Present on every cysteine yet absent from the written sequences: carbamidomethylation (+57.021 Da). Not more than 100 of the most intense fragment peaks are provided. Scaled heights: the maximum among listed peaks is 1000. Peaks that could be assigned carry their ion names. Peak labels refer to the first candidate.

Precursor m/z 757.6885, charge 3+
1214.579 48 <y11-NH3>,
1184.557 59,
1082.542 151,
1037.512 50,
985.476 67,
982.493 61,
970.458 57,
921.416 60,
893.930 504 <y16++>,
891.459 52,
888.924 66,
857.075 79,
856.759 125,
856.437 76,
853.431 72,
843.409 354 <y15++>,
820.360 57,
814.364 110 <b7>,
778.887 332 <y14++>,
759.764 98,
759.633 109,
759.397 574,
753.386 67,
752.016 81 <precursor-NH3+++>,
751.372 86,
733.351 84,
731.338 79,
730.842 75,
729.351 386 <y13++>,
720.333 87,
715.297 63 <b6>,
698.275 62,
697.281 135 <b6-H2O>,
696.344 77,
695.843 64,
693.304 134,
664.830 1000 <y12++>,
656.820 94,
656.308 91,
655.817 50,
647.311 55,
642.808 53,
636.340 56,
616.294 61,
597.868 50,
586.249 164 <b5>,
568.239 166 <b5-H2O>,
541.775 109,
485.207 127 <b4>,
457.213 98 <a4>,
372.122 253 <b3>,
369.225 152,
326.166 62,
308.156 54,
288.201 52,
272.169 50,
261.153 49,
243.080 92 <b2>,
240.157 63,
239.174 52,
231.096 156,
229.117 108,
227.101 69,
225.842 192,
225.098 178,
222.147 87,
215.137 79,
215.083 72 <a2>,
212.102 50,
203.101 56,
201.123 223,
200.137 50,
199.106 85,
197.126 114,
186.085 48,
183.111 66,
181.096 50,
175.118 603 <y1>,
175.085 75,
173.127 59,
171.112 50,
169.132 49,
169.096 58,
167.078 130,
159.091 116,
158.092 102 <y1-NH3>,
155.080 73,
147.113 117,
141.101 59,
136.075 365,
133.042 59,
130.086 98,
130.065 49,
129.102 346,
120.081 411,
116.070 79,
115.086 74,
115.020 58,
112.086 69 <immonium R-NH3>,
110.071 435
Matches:
1) (pyro)-EMEITEVEPPGRLDSSTQDR - moderate
Measured neutral mass: 2270.044 Da

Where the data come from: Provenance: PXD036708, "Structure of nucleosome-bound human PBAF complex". The sample was taken from Homo sapiens. Sample conditions: strain: Expi293F; material: purified recombinant PBAF complex bound to acetylated nucleosome; treatment: DSS cross-linking with ADP-BeF3. Digestion enzyme: trypsin. Fragmentation was carried out by HCD, with Q Exactive as the instrument.